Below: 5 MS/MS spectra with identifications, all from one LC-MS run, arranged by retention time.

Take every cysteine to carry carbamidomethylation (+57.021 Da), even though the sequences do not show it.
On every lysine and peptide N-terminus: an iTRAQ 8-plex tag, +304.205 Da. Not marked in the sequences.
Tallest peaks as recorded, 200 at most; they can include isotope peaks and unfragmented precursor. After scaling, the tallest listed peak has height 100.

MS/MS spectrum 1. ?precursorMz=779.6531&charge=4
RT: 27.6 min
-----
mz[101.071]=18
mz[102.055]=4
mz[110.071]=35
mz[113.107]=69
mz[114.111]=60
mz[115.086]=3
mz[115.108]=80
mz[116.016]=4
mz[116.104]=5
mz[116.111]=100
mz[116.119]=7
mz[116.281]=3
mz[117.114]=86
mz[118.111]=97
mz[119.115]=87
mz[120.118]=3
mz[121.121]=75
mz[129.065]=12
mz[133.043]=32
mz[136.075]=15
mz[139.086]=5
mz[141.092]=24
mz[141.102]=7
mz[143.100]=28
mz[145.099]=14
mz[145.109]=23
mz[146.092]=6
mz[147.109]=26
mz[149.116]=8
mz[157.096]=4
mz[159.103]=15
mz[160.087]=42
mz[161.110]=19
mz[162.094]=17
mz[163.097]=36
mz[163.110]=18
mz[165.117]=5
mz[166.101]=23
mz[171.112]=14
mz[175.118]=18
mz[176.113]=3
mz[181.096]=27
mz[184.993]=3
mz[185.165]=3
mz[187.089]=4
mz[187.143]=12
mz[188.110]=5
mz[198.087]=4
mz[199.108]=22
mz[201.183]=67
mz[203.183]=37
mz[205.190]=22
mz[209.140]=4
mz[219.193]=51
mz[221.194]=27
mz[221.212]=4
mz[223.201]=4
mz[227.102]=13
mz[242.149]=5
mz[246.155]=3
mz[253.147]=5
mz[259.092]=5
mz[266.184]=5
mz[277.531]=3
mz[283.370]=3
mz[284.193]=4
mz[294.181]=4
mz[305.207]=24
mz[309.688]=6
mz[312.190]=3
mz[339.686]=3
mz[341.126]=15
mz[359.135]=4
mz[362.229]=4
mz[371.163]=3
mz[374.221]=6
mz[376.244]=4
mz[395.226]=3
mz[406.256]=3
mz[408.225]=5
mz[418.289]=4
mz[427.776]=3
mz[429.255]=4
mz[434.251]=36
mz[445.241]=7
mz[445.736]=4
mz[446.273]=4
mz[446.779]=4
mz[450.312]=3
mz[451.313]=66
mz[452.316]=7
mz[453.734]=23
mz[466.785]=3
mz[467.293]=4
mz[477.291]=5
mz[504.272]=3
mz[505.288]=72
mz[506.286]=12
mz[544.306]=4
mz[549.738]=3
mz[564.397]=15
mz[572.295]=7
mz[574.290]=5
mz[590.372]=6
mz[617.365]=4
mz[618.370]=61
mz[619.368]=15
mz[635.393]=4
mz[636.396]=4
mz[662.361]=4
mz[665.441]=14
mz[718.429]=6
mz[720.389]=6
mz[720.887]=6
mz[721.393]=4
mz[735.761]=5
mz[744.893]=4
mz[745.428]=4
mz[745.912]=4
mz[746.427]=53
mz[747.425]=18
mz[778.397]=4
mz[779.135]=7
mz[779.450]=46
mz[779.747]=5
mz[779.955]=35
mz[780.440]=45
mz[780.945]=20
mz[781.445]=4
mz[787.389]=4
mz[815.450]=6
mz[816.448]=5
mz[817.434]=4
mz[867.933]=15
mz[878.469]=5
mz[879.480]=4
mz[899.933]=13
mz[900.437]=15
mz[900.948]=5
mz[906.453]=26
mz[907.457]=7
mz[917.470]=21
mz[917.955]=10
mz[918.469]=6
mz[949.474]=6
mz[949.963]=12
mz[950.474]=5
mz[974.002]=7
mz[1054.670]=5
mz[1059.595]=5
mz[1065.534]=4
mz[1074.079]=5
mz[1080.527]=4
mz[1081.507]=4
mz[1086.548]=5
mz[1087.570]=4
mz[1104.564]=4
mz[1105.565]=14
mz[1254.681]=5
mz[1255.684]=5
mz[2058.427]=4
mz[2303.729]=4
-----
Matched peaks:
451.31: y1
564.40: y2
665.44: y3
446.27: y5++
720.39: y10++
899.93: y13++
949.47: y14++
434.25: b1
505.29: b2
618.37: b3
746.43: b4
906.45: b5
1104.56: b7
867.93: y13-CH4SO++
917.47: y14-CH4SO++
1086.55: b7-H2O
406.26: a1
477.29: a2
590.37: a3
718.43: a4
312.19: internal PTL
341.13: internal CPT-H2O
359.14: internal CPT
101.07: imm(Q)
102.06: imm(E)
133.04: imm(C(cam))
305.21: tag ion
113.11: reporter ion
114.11: reporter ion
115.11: reporter ion
116.10: reporter ion
116.11: reporter ion
116.12: reporter ion
117.11: reporter ion
118.11: reporter ion
119.12: reporter ion
120.12: reporter ion
121.12: reporter ion
446.78: y5++ isotope
452.32: y1 isotope
619.37: b3 isotope
720.89: y10++ isotope
721.39: y10++ 2nd isotope
747.43: b4 isotope
900.44: y13++ isotope
907.46: b5 isotope
1105.57: b7 isotope
Possible peptides:
1. EALQCPTLVEDDRTGM(ox)SPETLK via the M+1 peak (prob. 99%)

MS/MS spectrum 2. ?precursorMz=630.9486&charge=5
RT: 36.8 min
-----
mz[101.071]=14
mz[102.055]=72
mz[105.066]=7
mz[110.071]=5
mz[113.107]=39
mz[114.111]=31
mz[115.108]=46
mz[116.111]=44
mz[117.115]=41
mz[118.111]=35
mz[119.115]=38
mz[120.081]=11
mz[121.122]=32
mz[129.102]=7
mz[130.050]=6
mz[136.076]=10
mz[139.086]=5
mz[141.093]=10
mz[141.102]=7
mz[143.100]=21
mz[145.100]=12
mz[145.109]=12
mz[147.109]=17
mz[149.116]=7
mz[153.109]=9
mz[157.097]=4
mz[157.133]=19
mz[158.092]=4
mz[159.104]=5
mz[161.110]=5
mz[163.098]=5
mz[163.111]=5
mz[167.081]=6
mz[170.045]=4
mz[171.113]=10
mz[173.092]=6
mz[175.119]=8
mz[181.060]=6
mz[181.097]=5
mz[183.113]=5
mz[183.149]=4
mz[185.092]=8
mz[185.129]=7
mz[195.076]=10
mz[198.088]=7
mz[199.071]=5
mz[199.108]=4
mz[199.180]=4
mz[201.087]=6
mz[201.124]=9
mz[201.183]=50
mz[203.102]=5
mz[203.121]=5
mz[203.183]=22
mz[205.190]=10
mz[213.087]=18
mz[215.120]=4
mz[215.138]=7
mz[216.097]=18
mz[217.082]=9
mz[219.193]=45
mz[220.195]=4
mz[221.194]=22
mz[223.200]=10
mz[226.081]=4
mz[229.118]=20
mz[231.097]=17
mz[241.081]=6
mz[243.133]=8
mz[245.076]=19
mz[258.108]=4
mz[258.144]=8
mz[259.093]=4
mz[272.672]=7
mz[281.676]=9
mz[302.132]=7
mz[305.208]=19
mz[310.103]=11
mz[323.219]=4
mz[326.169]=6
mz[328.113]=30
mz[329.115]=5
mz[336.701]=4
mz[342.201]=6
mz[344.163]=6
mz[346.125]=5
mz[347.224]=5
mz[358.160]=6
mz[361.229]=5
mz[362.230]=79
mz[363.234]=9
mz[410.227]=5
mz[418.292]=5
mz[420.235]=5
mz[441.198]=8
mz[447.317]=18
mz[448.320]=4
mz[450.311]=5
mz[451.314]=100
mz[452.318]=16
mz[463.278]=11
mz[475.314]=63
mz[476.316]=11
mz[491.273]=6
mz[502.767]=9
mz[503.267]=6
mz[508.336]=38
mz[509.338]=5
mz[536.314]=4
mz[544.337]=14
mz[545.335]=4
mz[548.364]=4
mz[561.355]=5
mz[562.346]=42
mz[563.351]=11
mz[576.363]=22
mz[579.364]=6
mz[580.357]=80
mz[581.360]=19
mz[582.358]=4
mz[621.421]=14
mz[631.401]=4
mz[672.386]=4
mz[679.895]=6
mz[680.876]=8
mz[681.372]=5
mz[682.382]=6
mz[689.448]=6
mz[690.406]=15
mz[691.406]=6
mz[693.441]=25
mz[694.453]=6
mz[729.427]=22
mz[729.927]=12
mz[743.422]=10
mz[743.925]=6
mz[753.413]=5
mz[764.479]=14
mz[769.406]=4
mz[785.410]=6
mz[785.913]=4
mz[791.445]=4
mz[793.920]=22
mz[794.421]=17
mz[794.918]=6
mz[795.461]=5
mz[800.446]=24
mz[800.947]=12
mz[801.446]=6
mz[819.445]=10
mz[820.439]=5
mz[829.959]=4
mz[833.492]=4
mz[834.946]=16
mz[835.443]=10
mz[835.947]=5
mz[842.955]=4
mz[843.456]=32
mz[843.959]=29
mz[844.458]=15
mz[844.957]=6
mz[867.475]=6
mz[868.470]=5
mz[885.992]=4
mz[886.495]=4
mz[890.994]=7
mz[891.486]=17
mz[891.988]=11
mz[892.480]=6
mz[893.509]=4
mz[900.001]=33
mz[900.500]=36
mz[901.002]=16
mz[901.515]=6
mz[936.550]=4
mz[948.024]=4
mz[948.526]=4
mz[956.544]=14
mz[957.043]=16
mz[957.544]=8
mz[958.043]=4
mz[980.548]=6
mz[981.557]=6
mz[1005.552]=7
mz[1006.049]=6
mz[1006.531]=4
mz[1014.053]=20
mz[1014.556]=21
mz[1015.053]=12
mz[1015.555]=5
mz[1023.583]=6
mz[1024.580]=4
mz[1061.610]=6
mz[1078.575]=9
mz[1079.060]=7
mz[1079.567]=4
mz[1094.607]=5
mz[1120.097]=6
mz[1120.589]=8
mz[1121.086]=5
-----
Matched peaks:
451.31: y1
580.36: y2
693.44: y3
347.22: y3++
764.48: y4
893.51: y5
362.23: b1
475.31: b2
562.35: b3
690.41: b4
819.45: b5
680.88: b10++
793.92: b12++
843.46: b13++
900.00: b14++
956.54: b15++
1014.05: b16++
1078.58: b17++
281.68: y2-H2O++
544.34: b3-H2O
785.41: b12-NH3++
834.95: b13-NH3++
890.99: b14-H2O++
891.49: b14-NH3++
948.02: b15-NH3++
1120.10: b18-H2O++
447.32: a2
157.13: internal AL-CO
173.09: internal EA-CO
183.11: internal IS-H2O
185.13: internal AL
198.09: internal SQ-H2O
201.09: internal EA
201.12: internal IS
203.10: internal ET-CO
213.09: internal ET-H2O
215.14: internal LE-CO
216.10: internal SQ
217.08: internal DE-CO
229.12: internal EV
231.10: internal ET
243.13: internal LE
245.08: internal DE
258.11: internal QE
302.13: internal TEA
326.17: internal PEV
328.11: internal DET-H2O
342.20: internal EVI
346.13: internal DET
358.16: internal LDE
101.07: imm(Q)
102.06: imm(E)
305.21: tag ion
113.11: reporter ion
114.11: reporter ion
115.11: reporter ion
116.11: reporter ion
117.12: reporter ion
118.11: reporter ion
119.12: reporter ion
121.12: reporter ion
329.12: internal DET-H2O isotope
363.23: b1 isotope
448.32: a2 isotope
452.32: y1 isotope
476.32: b2 isotope
563.35: b3 isotope
581.36: y2 isotope
681.37: b10++ isotope
691.41: b4 isotope
785.91: b12-NH3++ isotope
794.42: b12++ isotope
794.92: b12++ 2nd isotope
835.44: b13-NH3++ isotope
835.95: b13-NH3++ 2nd isotope
843.96: b13++ isotope
844.46: b13++ 2nd isotope
844.96: b13++ 3rd isotope
891.99: b14-NH3++ isotope
900.50: b14++ isotope
901.00: b14++ 2nd isotope
948.53: b15-NH3++ isotope
957.04: b15++ isotope
957.54: b15++ 2nd isotope
958.04: b15++ 3rd isotope
1014.56: b16++ isotope
1015.05: b16++ 2nd isotope
1015.56: b16++ 3rd isotope
Possible peptides:
1. GISQENASLRPEVILDETEALEK via the M+1 peak (prob. 99%)

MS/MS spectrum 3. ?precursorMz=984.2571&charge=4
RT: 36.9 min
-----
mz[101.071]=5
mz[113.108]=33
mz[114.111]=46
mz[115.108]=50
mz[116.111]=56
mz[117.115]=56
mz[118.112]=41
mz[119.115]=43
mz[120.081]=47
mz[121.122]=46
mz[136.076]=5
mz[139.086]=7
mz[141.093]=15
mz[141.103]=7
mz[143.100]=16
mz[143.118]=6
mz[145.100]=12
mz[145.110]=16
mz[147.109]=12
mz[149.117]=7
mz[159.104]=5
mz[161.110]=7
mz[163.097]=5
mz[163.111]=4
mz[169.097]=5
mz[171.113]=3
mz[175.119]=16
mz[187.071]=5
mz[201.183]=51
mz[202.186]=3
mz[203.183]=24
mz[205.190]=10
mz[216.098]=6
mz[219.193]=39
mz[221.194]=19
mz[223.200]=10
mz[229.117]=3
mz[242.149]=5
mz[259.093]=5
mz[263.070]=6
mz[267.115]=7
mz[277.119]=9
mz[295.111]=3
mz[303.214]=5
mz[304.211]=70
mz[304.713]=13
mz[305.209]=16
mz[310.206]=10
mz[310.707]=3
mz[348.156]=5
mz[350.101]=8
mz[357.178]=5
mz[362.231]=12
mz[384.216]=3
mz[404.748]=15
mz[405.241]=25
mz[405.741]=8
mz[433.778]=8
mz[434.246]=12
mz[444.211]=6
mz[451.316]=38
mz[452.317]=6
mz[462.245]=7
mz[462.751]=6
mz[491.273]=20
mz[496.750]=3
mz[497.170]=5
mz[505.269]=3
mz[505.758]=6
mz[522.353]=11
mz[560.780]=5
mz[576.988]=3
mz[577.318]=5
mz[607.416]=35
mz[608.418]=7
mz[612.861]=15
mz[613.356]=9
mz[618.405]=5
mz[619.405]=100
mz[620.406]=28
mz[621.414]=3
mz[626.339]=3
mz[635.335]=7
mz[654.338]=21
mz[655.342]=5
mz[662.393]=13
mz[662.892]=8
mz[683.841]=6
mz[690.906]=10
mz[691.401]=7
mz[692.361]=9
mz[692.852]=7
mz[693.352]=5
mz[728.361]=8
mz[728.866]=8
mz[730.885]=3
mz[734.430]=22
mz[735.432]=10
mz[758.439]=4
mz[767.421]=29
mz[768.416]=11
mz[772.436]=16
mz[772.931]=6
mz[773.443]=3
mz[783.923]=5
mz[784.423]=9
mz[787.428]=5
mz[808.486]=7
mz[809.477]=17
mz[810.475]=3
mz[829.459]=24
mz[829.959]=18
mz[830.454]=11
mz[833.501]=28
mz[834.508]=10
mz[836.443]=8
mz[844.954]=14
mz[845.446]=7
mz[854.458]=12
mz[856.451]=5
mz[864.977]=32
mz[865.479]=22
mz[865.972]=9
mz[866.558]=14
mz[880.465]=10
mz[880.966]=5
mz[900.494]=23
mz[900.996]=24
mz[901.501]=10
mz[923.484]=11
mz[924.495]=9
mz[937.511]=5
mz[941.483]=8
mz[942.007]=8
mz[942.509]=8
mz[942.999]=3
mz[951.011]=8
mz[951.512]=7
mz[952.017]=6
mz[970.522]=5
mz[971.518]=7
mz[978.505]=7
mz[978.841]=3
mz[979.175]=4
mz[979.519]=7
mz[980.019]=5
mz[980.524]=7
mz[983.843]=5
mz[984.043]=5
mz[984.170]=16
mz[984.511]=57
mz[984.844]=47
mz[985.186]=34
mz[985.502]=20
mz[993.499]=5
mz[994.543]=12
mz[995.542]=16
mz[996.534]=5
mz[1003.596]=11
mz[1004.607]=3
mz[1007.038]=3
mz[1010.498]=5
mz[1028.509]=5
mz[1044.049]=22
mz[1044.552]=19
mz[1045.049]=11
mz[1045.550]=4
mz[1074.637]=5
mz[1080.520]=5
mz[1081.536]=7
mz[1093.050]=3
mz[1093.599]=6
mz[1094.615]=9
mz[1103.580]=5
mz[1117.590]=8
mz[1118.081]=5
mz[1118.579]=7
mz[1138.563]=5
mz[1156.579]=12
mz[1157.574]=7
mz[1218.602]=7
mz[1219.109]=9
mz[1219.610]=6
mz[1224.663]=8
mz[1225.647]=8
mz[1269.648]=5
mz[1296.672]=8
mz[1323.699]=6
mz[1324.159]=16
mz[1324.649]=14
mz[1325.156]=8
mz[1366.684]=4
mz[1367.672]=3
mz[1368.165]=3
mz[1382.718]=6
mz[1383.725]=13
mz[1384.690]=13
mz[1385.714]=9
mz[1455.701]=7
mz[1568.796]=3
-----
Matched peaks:
451.32: y1
522.35: y2
619.41: y3
310.21: y3++
734.43: y4
833.50: y5
1003.60: y7
1074.64: y8
1138.56: y19++
866.56: b2
433.78: b2++
612.86: b5++
662.39: b6++
690.91: b7++
772.44: b8++
829.46: b9++
864.98: b10++
900.49: b11++
951.01: b12++
1044.05: b14++
1117.59: b15++
1218.60: b17++
942.01: b12-H2O++
970.52: b13-H2O++
242.15: internal AGI
348.16: internal FEA
350.10: internal SDM(ox)
497.17: internal FSDM(ox)
136.08: imm(Y)
305.21: tag ion
113.11: reporter ion
114.11: reporter ion
115.11: reporter ion
116.11: reporter ion
117.12: reporter ion
118.11: reporter ion
119.12: reporter ion
121.12: reporter ion
310.71: y3++ isotope
452.32: y1 isotope
620.41: y3 isotope
621.41: y3 2nd isotope
662.89: b6++ isotope
691.40: b7++ isotope
735.43: y4 isotope
772.93: b8++ isotope
829.96: b9++ isotope
830.45: b9++ 2nd isotope
834.51: y5 isotope
865.48: b10++ isotope
901.00: b11++ isotope
901.50: b11++ 2nd isotope
942.51: b12-H2O++ isotope
951.51: b12++ isotope
952.02: b12++ 2nd isotope
1004.61: y7 isotope
1044.55: b14++ isotope
1045.05: b14++ 2nd isotope
1045.55: b14++ 3rd isotope
1219.11: b17++ isotope
1219.61: b17++ 2nd isotope
Possible peptides:
1. EKPFNVGYNAATGEFSDM(ox)FEAGIVDPAK via the M+1 peak (prob. 99%)

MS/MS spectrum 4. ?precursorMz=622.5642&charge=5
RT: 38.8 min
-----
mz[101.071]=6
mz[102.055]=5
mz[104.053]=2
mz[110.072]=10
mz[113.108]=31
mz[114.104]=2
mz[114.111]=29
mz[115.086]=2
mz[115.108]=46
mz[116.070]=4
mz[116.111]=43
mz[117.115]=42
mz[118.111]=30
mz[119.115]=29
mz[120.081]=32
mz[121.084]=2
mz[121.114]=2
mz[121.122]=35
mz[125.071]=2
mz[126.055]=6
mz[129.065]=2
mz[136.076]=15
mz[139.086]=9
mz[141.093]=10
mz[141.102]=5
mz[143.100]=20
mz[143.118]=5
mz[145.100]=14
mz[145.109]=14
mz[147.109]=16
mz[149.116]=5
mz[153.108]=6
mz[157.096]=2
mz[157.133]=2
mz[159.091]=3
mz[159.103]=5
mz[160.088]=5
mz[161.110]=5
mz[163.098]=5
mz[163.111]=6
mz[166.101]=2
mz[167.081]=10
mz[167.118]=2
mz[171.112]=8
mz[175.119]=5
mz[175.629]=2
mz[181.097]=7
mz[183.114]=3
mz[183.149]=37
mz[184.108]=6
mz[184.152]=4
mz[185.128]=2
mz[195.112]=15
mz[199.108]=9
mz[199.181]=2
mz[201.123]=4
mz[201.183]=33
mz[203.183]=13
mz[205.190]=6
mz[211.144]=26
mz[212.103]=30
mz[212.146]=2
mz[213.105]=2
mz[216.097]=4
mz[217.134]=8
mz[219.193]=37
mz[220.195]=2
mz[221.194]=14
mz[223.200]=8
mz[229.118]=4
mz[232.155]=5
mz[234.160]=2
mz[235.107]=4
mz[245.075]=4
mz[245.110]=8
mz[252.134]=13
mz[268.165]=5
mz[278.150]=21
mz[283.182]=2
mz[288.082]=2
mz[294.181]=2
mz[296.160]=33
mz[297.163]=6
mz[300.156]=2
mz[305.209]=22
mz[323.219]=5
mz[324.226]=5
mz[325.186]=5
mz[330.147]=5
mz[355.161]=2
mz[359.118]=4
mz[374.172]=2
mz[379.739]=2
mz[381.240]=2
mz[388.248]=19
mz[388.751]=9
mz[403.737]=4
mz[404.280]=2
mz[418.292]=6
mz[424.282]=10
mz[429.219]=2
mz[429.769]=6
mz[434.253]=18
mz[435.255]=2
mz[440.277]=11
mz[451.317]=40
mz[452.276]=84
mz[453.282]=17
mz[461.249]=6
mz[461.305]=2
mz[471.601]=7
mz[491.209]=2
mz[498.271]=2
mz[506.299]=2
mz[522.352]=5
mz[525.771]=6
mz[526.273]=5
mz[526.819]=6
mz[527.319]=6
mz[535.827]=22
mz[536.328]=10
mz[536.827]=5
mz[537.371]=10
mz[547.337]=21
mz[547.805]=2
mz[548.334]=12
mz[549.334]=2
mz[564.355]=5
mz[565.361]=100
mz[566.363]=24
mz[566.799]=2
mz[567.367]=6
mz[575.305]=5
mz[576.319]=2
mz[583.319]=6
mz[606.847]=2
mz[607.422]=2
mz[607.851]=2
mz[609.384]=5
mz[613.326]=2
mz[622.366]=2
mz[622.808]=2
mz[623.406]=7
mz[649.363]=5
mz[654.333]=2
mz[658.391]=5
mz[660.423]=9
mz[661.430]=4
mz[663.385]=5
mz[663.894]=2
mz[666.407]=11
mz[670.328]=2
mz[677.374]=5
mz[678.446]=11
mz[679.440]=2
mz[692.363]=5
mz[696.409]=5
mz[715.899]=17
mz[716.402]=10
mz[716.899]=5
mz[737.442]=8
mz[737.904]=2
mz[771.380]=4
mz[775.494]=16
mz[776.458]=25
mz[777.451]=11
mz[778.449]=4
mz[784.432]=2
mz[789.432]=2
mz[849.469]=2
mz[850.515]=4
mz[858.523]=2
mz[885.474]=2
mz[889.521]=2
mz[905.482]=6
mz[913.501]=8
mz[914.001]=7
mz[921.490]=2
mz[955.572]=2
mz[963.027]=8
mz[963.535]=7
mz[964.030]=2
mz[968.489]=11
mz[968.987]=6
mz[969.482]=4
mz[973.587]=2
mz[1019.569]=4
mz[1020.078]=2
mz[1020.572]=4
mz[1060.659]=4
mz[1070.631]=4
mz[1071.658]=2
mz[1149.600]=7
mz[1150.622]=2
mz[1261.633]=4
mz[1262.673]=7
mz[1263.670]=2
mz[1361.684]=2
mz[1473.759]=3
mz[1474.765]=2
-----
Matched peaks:
451.32: y1
283.18: y2++
678.45: y3
775.49: y4
388.25: y4++
973.59: y6
1070.63: y7
535.83: y7++
452.28: b1
565.36: b2
776.46: b4
1020.57: b6
1149.60: b7
913.50: b10++
963.03: b11++
1019.57: b12++
379.74: y4-NH3++
858.52: y5-H2O
429.77: y5-H2O++
955.57: y6-H2O
526.82: y7-H2O++
424.28: a1
537.37: a2
278.15: internal PPT-H2O
296.16: internal PPT
325.19: internal IPN
677.37: internal EKD
921.49: internal PFEKD
102.06: imm(E)
305.21: tag ion
113.11: reporter ion
114.10: reporter ion
114.11: reporter ion
115.11: reporter ion
116.11: reporter ion
117.12: reporter ion
118.11: reporter ion
119.12: reporter ion
121.11: reporter ion
121.12: reporter ion
297.16: internal PPT isotope
388.75: y4++ isotope
453.28: b1 isotope
527.32: y7-H2O++ isotope
536.33: y7++ isotope
536.83: y7++ 2nd isotope
566.36: b2 isotope
567.37: b2 2nd isotope
914.00: b10++ isotope
963.54: b11++ isotope
964.03: b11++ 2nd isotope
1020.08: b12++ isotope
Possible peptides:
1. FIPNPFEKDEVIPPTPLNK via the M+1 peak (prob. 99%)

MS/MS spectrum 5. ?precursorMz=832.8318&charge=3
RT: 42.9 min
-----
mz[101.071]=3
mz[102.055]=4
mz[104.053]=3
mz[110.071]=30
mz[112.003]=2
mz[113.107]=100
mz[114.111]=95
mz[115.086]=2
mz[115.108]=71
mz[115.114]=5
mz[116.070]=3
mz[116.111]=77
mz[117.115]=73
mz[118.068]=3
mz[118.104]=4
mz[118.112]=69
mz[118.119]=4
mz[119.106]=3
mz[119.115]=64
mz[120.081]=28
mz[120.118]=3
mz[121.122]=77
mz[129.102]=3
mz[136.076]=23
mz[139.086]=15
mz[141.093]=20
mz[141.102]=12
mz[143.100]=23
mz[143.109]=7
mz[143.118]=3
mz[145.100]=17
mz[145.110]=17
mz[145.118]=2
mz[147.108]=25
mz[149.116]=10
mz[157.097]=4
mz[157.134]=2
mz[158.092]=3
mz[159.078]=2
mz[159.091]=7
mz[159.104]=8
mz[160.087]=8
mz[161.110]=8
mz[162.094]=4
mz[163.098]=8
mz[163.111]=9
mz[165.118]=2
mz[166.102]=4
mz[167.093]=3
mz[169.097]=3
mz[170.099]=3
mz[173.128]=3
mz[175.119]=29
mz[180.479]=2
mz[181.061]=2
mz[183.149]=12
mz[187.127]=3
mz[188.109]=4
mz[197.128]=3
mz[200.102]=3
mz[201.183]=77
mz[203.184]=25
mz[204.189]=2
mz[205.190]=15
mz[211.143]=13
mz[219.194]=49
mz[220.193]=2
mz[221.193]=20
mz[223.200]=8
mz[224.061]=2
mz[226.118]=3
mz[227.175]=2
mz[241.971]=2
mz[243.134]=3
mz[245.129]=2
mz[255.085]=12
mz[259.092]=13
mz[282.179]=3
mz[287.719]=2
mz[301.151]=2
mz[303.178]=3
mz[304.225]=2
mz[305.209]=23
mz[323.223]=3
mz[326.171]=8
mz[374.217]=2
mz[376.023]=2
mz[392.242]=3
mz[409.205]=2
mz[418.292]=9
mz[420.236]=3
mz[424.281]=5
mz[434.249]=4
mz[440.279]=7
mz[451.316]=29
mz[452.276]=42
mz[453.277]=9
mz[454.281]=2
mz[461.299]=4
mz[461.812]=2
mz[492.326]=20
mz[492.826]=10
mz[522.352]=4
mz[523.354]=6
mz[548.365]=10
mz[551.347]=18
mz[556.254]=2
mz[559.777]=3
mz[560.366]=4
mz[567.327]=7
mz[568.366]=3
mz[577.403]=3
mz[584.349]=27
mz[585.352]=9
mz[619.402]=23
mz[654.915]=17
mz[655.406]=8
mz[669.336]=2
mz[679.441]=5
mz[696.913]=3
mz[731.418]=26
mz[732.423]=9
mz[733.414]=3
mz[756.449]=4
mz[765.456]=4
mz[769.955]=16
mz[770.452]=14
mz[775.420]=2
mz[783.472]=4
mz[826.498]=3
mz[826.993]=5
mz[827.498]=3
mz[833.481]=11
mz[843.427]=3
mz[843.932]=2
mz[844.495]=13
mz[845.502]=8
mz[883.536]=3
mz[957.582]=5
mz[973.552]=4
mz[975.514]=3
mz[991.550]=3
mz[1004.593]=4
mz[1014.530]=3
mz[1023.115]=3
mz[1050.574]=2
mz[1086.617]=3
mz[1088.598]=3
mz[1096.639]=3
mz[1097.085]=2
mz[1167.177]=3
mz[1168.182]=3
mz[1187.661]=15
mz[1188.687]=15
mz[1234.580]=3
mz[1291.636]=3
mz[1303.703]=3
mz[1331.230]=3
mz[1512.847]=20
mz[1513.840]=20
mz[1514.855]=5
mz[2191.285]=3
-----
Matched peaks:
175.12: y1
303.18: y2
374.22: y3
584.35: y5
731.42: y6
844.50: y7
957.58: y8
1086.62: y9
1187.66: y10
1512.85: y13
452.28: b1
551.35: b2
492.33: b3++
654.92: b6++
769.96: b8++
826.50: b9++
158.09: y1-NH3
567.33: y5-NH3
696.91: b7-NH3++
424.28: a1
523.35: a2
282.18: internal PLA
326.17: internal PLD
101.07: imm(Q)
102.06: imm(E)
305.21: tag ion
113.11: reporter ion
114.11: reporter ion
115.11: reporter ion
115.11: reporter ion
116.11: reporter ion
117.12: reporter ion
118.10: reporter ion
118.11: reporter ion
118.12: reporter ion
119.11: reporter ion
119.12: reporter ion
120.12: reporter ion
121.12: reporter ion
453.28: b1 isotope
454.28: b1 2nd isotope
492.83: b3++ isotope
585.35: y5 isotope
732.42: y6 isotope
770.45: b8++ isotope
826.99: b9++ isotope
827.50: b9++ 2nd isotope
845.50: y7 isotope
1513.84: y13 isotope
1514.86: y13 2nd isotope
Possible peptides:
1. FVKPLDTELIFPLAQR via the M+1 peak (prob. 99%)

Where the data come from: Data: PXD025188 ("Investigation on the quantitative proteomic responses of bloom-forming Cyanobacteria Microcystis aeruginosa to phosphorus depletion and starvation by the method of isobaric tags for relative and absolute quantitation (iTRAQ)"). In terms of species, the sample is from Microcystis aeruginosa. The sample: strain: FACHB-905; material: cells; medium: BG-11 with varied phosphorus; time: 7 days; mixed conditions: phosphorus 5.4 mg/L (2 replicates), 0.054 mg/L (3 replicates), 0 mg/L (3 replicates); fraction: SCX fraction 10. Enzyme used for proteolysis: trypsin. The measurements used Q Exactive HF as the mass spectrometer and HCD for fragmentation.